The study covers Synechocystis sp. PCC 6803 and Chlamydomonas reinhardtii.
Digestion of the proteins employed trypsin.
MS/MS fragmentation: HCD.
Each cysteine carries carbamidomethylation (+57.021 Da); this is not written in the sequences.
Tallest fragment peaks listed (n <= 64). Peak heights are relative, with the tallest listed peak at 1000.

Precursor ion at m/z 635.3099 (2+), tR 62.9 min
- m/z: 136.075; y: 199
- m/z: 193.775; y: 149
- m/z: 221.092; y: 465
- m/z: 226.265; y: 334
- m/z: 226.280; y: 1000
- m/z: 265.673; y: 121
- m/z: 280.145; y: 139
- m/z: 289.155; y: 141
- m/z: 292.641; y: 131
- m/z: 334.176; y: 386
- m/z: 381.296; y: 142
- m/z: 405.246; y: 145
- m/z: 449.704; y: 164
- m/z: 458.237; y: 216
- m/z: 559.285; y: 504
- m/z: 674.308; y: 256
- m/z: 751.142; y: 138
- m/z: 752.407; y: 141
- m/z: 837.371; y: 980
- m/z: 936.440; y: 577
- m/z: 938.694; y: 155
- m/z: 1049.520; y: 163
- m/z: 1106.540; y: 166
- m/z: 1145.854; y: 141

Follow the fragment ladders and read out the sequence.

For the precursor at m/z 635.3099 in charge state 2+, the neutral mass is 1268.605 Da.

In the y series, reading runs from the C-terminus and begins at water plus a proton (19.018):
y(n) 458.237: +439.219 = residues left unassigned
y(n) 559.285: +101.048 = T
y(n) 674.308: +115.023 = D
y(n) 837.371: +163.063 = Y
y(n) 936.440: +99.069 = V
y(n) 1049.520: +113.080 = L/I
y(n) 1106.540: +57.020 = G
Step from the last y ion to MH+: 163.07 = Y

b ions: N-terminus first, starting mass one proton (1.007):
b2 221.092: +220.085 = a gap (could be G + Y, in either order)
b3 334.176: +113.084 = L/I

Putting the steps together: YGLVYDT(439.219 Da). This is not a full sequence. Mass does not tell L from I, so L stands for either.

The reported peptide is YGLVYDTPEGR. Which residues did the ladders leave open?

The gap of 439.219 is PEGR, calculated 439.218.
Its calculated mass is 1268.604 Da, and the precursor gives 1268.605.

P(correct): 99%
Fragment annotation: 837.37 (y7) | 936.44 (y8) | 559.29 (y5) | 221.09 (b2) | 334.18 (b3) | 674.31 (y6) | 458.24 (y4) | 136.08 (imm. Y) | 1106.54 (y10) | 1049.52 (y9) | 280.15 (y5 2+)